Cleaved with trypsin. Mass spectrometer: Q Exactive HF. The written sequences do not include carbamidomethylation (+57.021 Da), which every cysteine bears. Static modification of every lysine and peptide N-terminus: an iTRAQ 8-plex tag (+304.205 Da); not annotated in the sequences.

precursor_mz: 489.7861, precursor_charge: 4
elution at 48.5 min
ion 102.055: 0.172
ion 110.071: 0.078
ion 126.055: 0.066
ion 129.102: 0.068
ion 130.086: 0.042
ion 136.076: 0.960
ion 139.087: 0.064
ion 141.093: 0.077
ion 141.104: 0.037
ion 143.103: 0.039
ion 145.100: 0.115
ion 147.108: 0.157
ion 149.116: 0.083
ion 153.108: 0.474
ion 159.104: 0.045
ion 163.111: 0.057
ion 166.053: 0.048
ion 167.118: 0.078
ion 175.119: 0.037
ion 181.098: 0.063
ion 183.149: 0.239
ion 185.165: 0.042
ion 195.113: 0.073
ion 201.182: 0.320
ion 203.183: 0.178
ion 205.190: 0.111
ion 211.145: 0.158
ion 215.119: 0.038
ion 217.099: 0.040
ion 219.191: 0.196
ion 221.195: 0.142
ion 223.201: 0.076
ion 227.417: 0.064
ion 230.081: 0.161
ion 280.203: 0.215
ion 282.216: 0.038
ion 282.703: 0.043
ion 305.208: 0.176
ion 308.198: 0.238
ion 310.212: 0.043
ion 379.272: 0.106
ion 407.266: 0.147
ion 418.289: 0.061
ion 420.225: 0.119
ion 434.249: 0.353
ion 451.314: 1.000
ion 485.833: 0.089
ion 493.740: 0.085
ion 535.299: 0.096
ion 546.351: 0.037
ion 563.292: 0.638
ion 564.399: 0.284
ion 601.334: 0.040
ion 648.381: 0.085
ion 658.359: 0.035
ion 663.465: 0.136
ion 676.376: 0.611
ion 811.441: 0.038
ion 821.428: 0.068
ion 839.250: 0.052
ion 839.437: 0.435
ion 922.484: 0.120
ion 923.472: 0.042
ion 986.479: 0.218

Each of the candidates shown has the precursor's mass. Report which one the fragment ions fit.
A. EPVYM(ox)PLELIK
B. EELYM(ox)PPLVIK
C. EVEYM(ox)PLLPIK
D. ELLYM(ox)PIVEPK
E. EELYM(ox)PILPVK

B (EELYM(ox)PPLVIK).

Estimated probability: 0.99
Annotated peaks: [(451.31, "y1"), (564.40, "y2"), (282.70, "y2++"), (663.47, "y3"), (485.83, "y6++"), (434.25, "b1"), (563.29, "b2"), (676.38, "b3"), (839.44, "b4"), (986.48, "b5"), (658.36, "b3-H2O"), (821.43, "b4-H2O"), (535.30, "a2"), (648.38, "a3"), (811.44, "a4"), (167.12, "internal-PP-CO"), (183.15, "internal-PL-CO"), (195.11, "internal-PP"), (211.15, "internal-PL"), (310.21, "internal-PLV"), (102.06, "Imm-E"), (136.08, "Imm-Y"), (305.21, "whole tag")]